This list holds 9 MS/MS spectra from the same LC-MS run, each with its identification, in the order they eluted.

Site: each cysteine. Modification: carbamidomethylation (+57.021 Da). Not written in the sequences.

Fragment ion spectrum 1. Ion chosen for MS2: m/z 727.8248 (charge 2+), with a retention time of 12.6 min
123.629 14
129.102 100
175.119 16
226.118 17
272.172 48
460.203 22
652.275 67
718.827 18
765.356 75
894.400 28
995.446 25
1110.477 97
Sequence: TDKDTEISCTER
ID confidence: firm
Monoisotopic mass: 1453.6355 Da
Share of listed intensity explained: 66%
Observed mass: 1453.635 Da
Labelled peaks:
175.119,y1 +R
652.275,y5
765.356,y6 +I
894.400,y7 +E
995.446,y8 +T
1110.477,y9 +D
460.203,b4
718.827,precursor-H2O^2

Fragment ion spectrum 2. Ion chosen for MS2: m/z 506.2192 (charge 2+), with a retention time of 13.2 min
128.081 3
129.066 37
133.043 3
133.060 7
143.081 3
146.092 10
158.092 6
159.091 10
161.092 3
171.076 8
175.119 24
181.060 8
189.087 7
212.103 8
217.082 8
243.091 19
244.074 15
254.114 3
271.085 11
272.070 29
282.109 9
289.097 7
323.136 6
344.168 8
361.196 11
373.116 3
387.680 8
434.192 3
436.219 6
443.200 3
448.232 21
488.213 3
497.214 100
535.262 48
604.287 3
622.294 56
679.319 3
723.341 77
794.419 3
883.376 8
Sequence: QCTSSSWR
ID confidence: firm
Monoisotopic mass: 1010.4240 Da
Share of listed intensity explained: 73%
Observed mass: 1010.424 Da
Labelled peaks:
175.119,y1 +R
361.196,y2 +W
448.232,y3 +S
535.262,y4 +S
622.294,y5 +S
723.341,y6 +T
883.376,y7 +C
289.097,b2 +QC
158.092,y1-NH3
344.168,y2-NH3
604.287,y5-H2O
271.085,b2-H2O
272.070,b2-NH3
373.116,b3-NH3
497.214,precursor-H2O^2
161.092,internal-TS-CO
171.076,internal-TS-H2O
189.087,internal-TS
133.043,imm. C(cam)
159.091,imm. W

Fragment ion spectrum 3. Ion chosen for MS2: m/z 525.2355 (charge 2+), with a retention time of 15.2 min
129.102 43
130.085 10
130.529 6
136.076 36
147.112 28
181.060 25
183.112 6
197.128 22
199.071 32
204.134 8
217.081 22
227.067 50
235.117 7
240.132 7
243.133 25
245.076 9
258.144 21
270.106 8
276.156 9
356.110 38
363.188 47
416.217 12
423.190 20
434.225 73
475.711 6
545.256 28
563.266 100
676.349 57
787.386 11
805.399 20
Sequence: EDELEASEK
ID confidence: firm
Monoisotopic mass: 1048.4560 Da
Share of listed intensity explained: 77%
Observed mass: 1048.456 Da
Labelled peaks:
147.112,y1 +K
276.156,y2 +E
363.188,y3 +S
434.225,y4 +A
563.266,y5 +E
676.349,y6 +L
805.399,y7 +E
245.076,b2 +ED
129.102,y1-H2O
130.085,y1-NH3
258.144,y2-H2O
416.217,y4-H2O
545.256,y5-H2O
787.386,y7-H2O
227.067,b2-H2O
356.110,b3-H2O
217.081,a2
243.133,internal-EL

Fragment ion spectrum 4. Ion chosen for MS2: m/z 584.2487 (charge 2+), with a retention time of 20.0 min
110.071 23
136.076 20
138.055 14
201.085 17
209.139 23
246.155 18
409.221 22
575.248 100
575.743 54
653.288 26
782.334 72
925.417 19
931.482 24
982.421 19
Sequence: QGAEEEDSFR
ID confidence: good
Monoisotopic mass: 1166.4840 Da
Share of listed intensity explained: 69%
Observed mass: 1166.483 Da
Labelled peaks:
409.221,y3 +SFR
653.288,y5 +ED
782.334,y6 +E
982.421,y8 +AE
575.248,precursor-H2O^2
575.743,precursor-NH3^2
201.085,internal-AE

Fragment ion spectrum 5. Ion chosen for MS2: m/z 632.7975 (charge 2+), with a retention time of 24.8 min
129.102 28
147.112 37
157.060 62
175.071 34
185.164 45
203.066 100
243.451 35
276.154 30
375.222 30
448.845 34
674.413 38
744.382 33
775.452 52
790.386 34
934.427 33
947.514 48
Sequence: SDDGDTSVIVEK
ID confidence: firm
Monoisotopic mass: 1263.5830 Da
Share of listed intensity explained: 52%
Observed mass: 1263.580 Da
Labelled peaks:
147.112,y1 +K
276.154,y2 +E
375.222,y3 +V
674.413,y6 +SVI
775.452,y7 +T
203.066,b2 +SD
129.102,y1-H2O
175.071,a2

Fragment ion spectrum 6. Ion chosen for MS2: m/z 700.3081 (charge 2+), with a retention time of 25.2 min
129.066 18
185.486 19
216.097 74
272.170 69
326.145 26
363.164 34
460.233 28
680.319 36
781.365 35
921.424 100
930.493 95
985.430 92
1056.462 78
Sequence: GASQAGM[Oxidation]TGYGMPR
ID confidence: firm
Monoisotopic mass: 1398.6020 Da
Share of listed intensity explained: 79%
Observed mass: 1398.602 Da
Labelled peaks:
272.170,y2 +PR
460.233,y4 +GM
680.319,y6 +GY
781.365,y7 +T
985.430,y9 +GM[Oxidation]
1056.462,y10 +A
129.066,b2 +GA
216.097,b3 +S
921.424,y9-CH4SO
326.145,b4-H2O

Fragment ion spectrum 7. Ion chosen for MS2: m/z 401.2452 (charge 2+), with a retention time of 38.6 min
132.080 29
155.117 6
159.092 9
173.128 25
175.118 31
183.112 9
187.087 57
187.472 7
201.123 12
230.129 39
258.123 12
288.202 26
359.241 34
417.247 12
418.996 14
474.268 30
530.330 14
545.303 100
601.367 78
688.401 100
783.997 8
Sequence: LSALELR
ID confidence: firm
Monoisotopic mass: 800.4756 Da
Share of listed intensity explained: 47%
Observed mass: 800.476 Da
Labelled peaks:
175.118,y1 +R
288.202,y2 +L
417.247,y3 +E
530.330,y4 +L
601.367,y5 +A
688.401,y6 +S
201.123,b2 +LS
183.112,b2-H2O
173.128,a2

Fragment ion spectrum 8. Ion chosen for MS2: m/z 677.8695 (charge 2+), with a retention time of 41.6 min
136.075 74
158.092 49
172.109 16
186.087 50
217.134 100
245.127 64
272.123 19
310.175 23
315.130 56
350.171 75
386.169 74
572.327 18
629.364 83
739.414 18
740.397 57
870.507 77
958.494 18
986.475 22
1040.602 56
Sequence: NAEAVLQGPGLTGK
ID confidence: good
Monoisotopic mass: 1353.7252 Da
Share of listed intensity explained: 57%
Observed mass: 1353.724 Da
Labelled peaks:
629.364,y7
870.507,y9 +LQ
1040.602,y11 +AV
186.087,b2 +NA
315.130,b3 +E
386.169,b4 +A
739.414,y8-H2O
740.397,y8-NH3
158.092,a2
272.123,internal-AEA

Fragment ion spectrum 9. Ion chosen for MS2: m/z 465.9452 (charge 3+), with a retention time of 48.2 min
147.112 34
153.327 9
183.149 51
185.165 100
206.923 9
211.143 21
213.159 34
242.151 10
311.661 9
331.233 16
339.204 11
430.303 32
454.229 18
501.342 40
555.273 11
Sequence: LVPIQDTQAVAIK
ID confidence: good
Monoisotopic mass: 1394.8133 Da
Share of listed intensity explained: 93%
Observed mass: 1394.814 Da
Labelled peaks:
147.112,y1 +K
331.233,y3 +AI
430.303,y4 +V
501.342,y5 +A
213.159,b2 +LV
185.165,a2
183.149,internal-PI-CO
211.143,internal-PI
242.151,internal-IQ
339.204,internal-PIQ
454.229,internal-PIQD
555.273,internal-PIQDT

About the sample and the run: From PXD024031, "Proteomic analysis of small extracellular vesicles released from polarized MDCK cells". Sample species: Canis lupus familiaris. Serum-free media cleared by stepwise centrifugation and 0.22 µm filtration; sEVs pelleted by ultracentrifugation (P100); TCA precipitation; DTT/iodoacetic acid; trypsin; SCX and C18 tip cleanup; EASY-nLC 1200 with Q Exactive Plus, data-dependent MS/MS. Sample details: strain: MDCK; material: small extracellular vesicles (100,000 g pellet) from conditioned medium; medium: culture medium without fetal bovine serum. The peptides result from digestion with trypsin.